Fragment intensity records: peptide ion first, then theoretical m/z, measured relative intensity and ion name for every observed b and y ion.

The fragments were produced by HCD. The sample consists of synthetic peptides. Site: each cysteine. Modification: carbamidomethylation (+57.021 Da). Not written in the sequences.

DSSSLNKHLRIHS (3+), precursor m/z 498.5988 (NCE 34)
646.365:999 [y11(2+)] 602.849:679 [y10(2+)] 762.437:327 [y6] 203.066:316 [b2] 559.333:284 [y9(2+)]
502.791:273 [y8(2+)] 106.050:236 [y1] 625.378:190 [y5] 512.294:154 [y4] 243.109:142 [y2]
689.881:130 [y12(2+)] 381.722:116 [y6(2+)] 694.873:62 [b12(2+)] 1004.575:61 [y8] 445.770:52 [y7(2+)]
890.532:49 [y7] 356.193:48 [y3]

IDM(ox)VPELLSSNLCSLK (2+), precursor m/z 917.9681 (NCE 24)
1360.714:999 [y12] 376.154:484 [b3] 475.222:211 [b4] 908.451:154 [y8] 680.861:144 [y12(2+)]
1021.535:118 [y9] 1134.619:58 [y10] 927.486:50 [b8] 814.401:49 [b7] 1459.782:41 [y13]
821.419:39 [y7] 730.395:33 [y13(2+)] 507.260:29 [y4] 803.913:20 [y14(2+)] 1263.661:20 [y11]
347.229:19 [y3] 147.113:19 [y1] 1014.518:14 [b9] 701.317:13 [b6] 861.426:12 [y15(2+)]
1328.677:11 [b12] 1606.818:11 [y14] 734.387:11 [y6] 620.344:11 [y5]

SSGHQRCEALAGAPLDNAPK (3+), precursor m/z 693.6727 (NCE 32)
507.215:999 [b9(2+)] 754.409:462 [y7] 563.757:353 [b10(2+)] 471.696:345 [b8(2+)] 627.786:292 [b12(2+)]
882.468:274 [y9] 953.505:267 [y10] 599.275:215 [b11(2+)] 244.166:208 [y2] 377.708:179 [y7(2+)]
1013.422:126 [b9] 663.304:120 [b13(2+)] 1325.602:103 [b13] 429.246:92 [y4] 544.273:87 [y5]
657.357:68 [y6] 1126.506:63 [b10] 942.385:58 [b8] 825.446:56 [y8] 1066.589:51 [y11]
407.175:47 [b7(2+)] 369.152:46 [b4] 855.933:44 [y16(2+)] 1254.564:40 [b12] 147.113:20 [y1]
918.426:19 [b18(2+)] 825.886:17 [b16(2+)] 1197.543:16 [b11] 315.203:16 [y3] 952.973:13 [y18(2+)]
413.227:10 [y8(2+)] 175.071:8 [b2]

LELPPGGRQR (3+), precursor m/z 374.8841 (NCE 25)
384.217:999 [y7(2+)] 440.759:861 [y8(2+)] 505.281:427 [y9(2+)] 243.134:315 [b2] 335.691:158 [y6(2+)]
670.374:112 [y6] 175.119:58 [y1] 573.322:23 [y5] 767.427:19 [y7] 356.218:16 [b3]
287.164:12 [y5(2+)] 474.767:6 [b9(2+)] 303.178:5 [y2]

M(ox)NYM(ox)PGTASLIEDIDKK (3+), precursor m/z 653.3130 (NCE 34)
747.388:999 [y6] 860.472:942 [y7] 693.877:707 [y13(2+)] 572.184:695 [b4] 275.208:668 [y2]
425.149:607 [b3] 262.086:473 [b2] 1060.589:421 [y9] 618.346:389 [y5] 973.556:303 [y8]
390.235:275 [y3] 1386.747:253 [y13] 503.319:252 [y4] 1131.626:225 [y10] 147.113:149 [y1]
430.740:114 [y7(2+)] 1289.695:99 [y12] 1232.673:97 [y11] 985.375:82 [b9] 726.259:75 [b6]
827.306:67 [b7] 566.316:65 [y10(2+)] 767.395:37 [y14(2+)] 898.343:34 [b8] 530.798:31 [y9(2+)]
1098.459:29 [b10] 487.282:28 [y8(2+)]

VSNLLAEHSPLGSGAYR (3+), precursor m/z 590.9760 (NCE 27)
679.347:999 [y13(2+)] 836.426:925 [y16(2+)] 792.910:760 [y15(2+)] 622.805:567 [y12(2+)] 820.431:367 [y8]
610.294:356 [y6] 735.889:341 [y14(2+)] 301.151:230 [b3] 187.108:216 [b2] 907.463:187 [y9]
522.765:149 [y10(2+)] 414.235:136 [b4] 587.286:111 [y11(2+)] 410.719:92 [y8(2+)] 466.241:83 [y4]
553.273:83 [y5] 1044.522:72 [y10] 723.378:69 [y7] 951.489:43 [b9] 527.319:40 [b5]
1244.602:36 [y12] 727.398:32 [b7] 454.235:31 [y9(2+)] 1173.565:28 [y11] 175.119:25 [y1]
476.248:23 [b9(2+)] 524.775:21 [b10(2+)] 409.219:17 [y3] 581.317:16 [b11(2+)] 277.140:15 [y5(2+)]
598.356:14 [b6] 864.457:11 [b8] 432.732:11 [b8(2+)] 798.904:11 [b16(2+)] 338.182:10 [y2]
1357.686:8 [y13] 609.828:7 [b12(2+)] 1161.626:7 [b11] 1218.648:5 [b12] 305.651:4 [y6(2+)]

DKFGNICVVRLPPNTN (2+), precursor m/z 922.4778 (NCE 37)
542.257:999 [y5] 1169.609:478 [y10] 244.129:340 [b2] 391.198:275 [b3] 910.510:273 [y8]
811.442:230 [y7] 1009.579:199 [y9] 448.219:181 [b4] 1189.615:175 [b10] 133.061:161 [y1]
445.204:141 [y4] 1453.758:136 [y13] 1282.694:104 [y11] 234.108:81 [y2] 562.262:77 [b5]
934.445:63 [b8]

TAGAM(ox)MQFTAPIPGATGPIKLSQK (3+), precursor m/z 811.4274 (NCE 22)
598.854:999 [y12(2+)] 863.499:382 [y17(2+)] 789.964:349 [y16(2+)] 703.922:308 [y14(2+)] 927.528:214 [y18(2+)]
993.048:192 [y19(2+)] 739.440:190 [y15(2+)] 1196.700:182 [y12] 1026.438:143 [b10] 1236.575:143 [b12]
707.285:110 [b7] 1066.566:106 [y20(2+)] 448.186:99 [b5] 854.354:91 [b8] 579.227:83 [b6]
1130.595:83 [y22(2+)] 301.151:78 [b4] 173.092:59 [b2] 230.114:56 [b3] 870.541:52 [y8]
971.588:47 [y9] 813.519:43 [y7] 955.401:37 [b9] 486.298:27 [y9(2+)] 1099.647:25 [y11]
147.113:18 [y1] 521.816:17 [y10(2+)] 475.287:17 [y4] 435.774:16 [y8(2+)] 362.203:14 [y3]
603.382:14 [y5] 275.171:12 [y2]

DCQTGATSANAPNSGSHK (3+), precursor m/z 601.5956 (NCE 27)
700.332:999 [y15(2+)] 726.353:861 [y7] 764.361:705 [y16(2+)] 649.808:700 [y14(2+)] 276.065:517 [b2]
363.680:348 [y7(2+)] 911.433:272 [y9] 585.779:233 [y12(2+)] 505.171:209 [b4] 797.390:192 [y8]
404.123:184 [b3] 399.199:97 [y8(2+)] 621.297:93 [y13(2+)] 1069.502:90 [y11] 535.255:86 [y11(2+)]
633.230:85 [b6] 491.739:69 [y10(2+)] 1077.427:57 [b11] 892.346:56 [b9] 982.470:54 [y10]
456.220:53 [y9(2+)] 147.113:40 [y1]

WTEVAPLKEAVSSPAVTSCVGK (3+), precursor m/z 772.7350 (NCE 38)
651.313:999 [y6] 918.471:817 [y9] 204.134:731 [y2] 550.265:625 [y5] 750.381:528 [y7]
463.233:491 [y4] 288.134:461 [b2] 303.203:455 [y3] 821.419:415 [y8] 459.739:374 [y9(2+)]
1092.535:359 [y11] 417.177:351 [b3] 1005.503:248 [y10] 147.113:175 [y1] 516.245:140 [b4]
1191.604:133 [y12] 1262.641:127 [y13] 587.282:109 [b5] 1391.683:100 [y14] 1125.594:92 [b10]
760.393:84 [y15(2+)] 865.461:79 [y17(2+)] 1054.557:51 [b9] 797.419:34 [b7] 1007.501:33 [b19(2+)]
503.255:33 [y10(2+)] 684.335:27 [b6] 1519.778:24 [y15] 656.351:24 [b12(2+)] 1224.662:23 [b11]

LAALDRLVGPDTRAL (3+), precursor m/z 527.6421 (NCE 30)
698.899:999 [y13(2+)] 734.418:540 [y14(2+)] 460.288:225 [y4] 663.380:210 [y12(2+)] 185.128:203 [b2]
606.838:122 [y11(2+)] 729.389:100 [y7] 549.325:65 [y10(2+)] 256.166:61 [b3] 336.687:59 [y6(2+)]
672.367:35 [y6] 575.315:31 [y5] 365.198:27 [y7(2+)] 132.102:25 [y1] 640.378:22 [b6]
852.530:21 [b8] 828.457:18 [y8] 909.552:16 [b9] 941.541:13 [y9] 689.894:12 [b13(2+)]
203.139:11 [y2] 377.235:7 [b7(2+)] 414.732:4 [y8(2+)] 320.692:4 [b6(2+)] 359.240:3 [y3]

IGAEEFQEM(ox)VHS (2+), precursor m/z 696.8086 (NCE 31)
171.113:999 [b2] 893.382:866 [y7] 243.109:584 [y2] 618.255:572 [y5] 242.150:570 [b3]
1022.425:559 [y8] 1279.526:463 [y11] 746.314:450 [y6] 489.213:312 [y4] 1151.467:255 [y9]
371.193:241 [b4] 1222.505:134 [y10] 342.177:123 [y3] 500.235:108 [b5] 447.195:83 [y7(2+)]
647.304:55 [b6] 1051.440:42 [b9] 644.287:39 [b11(2+)] 904.405:35 [b8] 775.362:31 [b7]
611.756:27 [y10(2+)] 576.237:24 [y9(2+)] 1150.509:23 [b10] 640.267:22 [y11(2+)] 511.716:20 [y8(2+)]

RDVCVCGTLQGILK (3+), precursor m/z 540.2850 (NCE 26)
531.234:999 [b4] 630.303:939 [b5] 829.514:880 [y8] 989.545:394 [y9] 671.445:348 [y6]
558.361:311 [y5] 266.121:253 [b4(2+)] 430.302:228 [y4] 315.655:177 [b5(2+)] 772.493:170 [y7]
495.276:164 [y9(2+)] 260.197:163 [y2] 371.204:156 [b3] 790.333:152 [b6] 847.355:113 [b7]
147.113:107 [y1] 948.403:97 [b8] 623.787:82 [b11(2+)] 395.670:71 [b6(2+)] 474.705:58 [b8(2+)]
1246.567:29 [b11] 336.226:28 [y6(2+)] 1088.613:17 [y10] 1061.487:16 [b9] 187.144:15 [y3(2+)]
544.810:14 [y10(2+)] 386.750:13 [y7(2+)] 424.181:12 [b7(2+)] 373.281:12 [y3]

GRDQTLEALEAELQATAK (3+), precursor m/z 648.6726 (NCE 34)
871.427:999 [b8] 831.457:710 [y8] 800.390:699 [b7] 960.500:535 [y9] 631.377:465 [y6]
760.420:444 [y7] 390.235:350 [y4] 518.293:331 [y5] 984.511:269 [b9] 147.113:252 [y1]
671.347:241 [b6] 319.198:238 [y3] 436.217:222 [b8(2+)] 558.263:181 [b5] 218.150:144 [y2]
1113.553:131 [b10] 1073.584:101 [y10] 400.698:83 [b7(2+)] 492.759:70 [b9(2+)] 557.280:62 [b10(2+)]
1184.591:59 [b11] 457.215:57 [b4] 1313.633:52 [b12] 1144.621:39 [y11] 336.177:35 [b6(2+)]
416.232:24 [y8(2+)] 329.157:24 [b3]